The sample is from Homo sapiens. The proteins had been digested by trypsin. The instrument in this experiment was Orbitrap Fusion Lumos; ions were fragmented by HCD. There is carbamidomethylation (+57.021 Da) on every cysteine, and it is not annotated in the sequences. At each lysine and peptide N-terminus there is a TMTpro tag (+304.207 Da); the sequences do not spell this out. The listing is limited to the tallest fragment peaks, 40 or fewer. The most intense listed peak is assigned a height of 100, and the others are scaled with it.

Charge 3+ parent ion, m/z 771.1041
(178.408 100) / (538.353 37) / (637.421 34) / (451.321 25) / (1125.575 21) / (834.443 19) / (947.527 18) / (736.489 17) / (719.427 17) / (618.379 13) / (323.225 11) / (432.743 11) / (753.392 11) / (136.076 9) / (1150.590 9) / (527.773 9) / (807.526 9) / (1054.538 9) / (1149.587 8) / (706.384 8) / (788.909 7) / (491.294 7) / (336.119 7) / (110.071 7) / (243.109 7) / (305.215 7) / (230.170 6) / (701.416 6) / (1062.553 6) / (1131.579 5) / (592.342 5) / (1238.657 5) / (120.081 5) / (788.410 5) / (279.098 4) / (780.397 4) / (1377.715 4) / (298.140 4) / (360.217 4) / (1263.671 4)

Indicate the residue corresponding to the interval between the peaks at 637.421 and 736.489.
The separation is 99.068, consistent with valine (V) at residue mass 99.068.

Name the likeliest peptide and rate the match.
WTNQLN[+0.9840]SLNQAVVSK
How sure: firm, 98%
Close rivals: -

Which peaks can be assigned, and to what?
m/z 305.215: intact tag
m/z 451.321: y1
m/z 491.294: b1
m/z 538.353: y2
m/z 592.342: b2
m/z 637.421: y3
m/z 706.384: b3
m/z 736.489: y4
m/z 807.526: y5
m/z 834.443: b4
m/z 947.527: b5
m/z 1062.553: b6
m/z 1131.579: b7-H2O
m/z 1149.587: b7
m/z 1150.590: b7 M+1

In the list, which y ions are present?
y1, y2, y3, y4 and y5.

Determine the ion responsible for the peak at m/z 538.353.
The ion at m/z 538.353 is y2, corresponding to the last 2 residues (SK), charge 1+.

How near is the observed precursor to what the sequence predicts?
Error +3.3 ppm vs. calculated m/z 771.1016.

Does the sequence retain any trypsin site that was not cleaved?
Missed cleavages: none.